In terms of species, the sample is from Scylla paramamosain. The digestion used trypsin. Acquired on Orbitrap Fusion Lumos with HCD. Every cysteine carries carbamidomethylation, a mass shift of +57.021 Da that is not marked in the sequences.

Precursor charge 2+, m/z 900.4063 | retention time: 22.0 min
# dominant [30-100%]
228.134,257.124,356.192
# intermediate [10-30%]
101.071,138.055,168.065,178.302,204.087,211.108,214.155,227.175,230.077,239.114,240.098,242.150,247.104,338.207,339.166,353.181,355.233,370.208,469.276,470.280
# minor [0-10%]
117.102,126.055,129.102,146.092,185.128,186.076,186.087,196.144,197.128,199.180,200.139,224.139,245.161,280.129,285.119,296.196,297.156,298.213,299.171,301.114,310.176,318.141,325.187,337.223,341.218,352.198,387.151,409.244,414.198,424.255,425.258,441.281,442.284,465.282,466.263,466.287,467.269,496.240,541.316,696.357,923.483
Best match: no confident match